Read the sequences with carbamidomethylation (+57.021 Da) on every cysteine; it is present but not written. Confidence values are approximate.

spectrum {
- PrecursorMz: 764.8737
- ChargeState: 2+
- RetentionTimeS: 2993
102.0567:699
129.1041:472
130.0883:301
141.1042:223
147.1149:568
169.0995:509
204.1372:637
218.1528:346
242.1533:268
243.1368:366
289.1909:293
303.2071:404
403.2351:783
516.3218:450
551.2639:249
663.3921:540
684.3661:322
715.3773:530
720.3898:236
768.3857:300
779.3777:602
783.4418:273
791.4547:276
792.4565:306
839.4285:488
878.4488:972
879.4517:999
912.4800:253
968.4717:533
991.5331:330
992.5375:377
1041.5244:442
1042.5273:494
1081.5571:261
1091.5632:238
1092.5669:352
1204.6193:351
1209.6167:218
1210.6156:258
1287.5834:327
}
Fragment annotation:
147.1149	y1 +K
204.1372	y2 +G
303.2071	y3 +V
1287.5834	y11
242.1533	b3 +GAL
129.1041	y1-H2O
130.0883	y1-NH3
Peptide candidates:
#1 GALSDSCWSYVVGK - 0.90
Calculated monoisotopic mass: 1527.7028 Da; Cleavages seen: 4 of 13; Stretches of unproven order: G1-L3, S4-V11
Likely co-fragmented peptide: KPTEEVVEEPAIEASEEYLK, charge 3, m/z 764.06; its peaks: b6 684.3661, y6 768.3857, y7 839.4285, b8 912.4800, y8 968.4717, b9 1041.5244, y9 1081.5571, b11 1209.6167

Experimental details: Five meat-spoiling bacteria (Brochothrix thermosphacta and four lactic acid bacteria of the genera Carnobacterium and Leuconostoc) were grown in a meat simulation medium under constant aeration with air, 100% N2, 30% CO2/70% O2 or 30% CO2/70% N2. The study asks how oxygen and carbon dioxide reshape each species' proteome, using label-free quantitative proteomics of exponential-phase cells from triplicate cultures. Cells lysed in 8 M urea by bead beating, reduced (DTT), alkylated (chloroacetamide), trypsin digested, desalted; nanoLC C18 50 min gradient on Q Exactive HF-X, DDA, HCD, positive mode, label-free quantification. Conditions of this sample: material: bacterial cells; medium: meat simulation medium; time: exponential growth phase. Protein digestion was performed with trypsin. The instrument was Q Exactive HF-X, and the fragmentation method was HCD.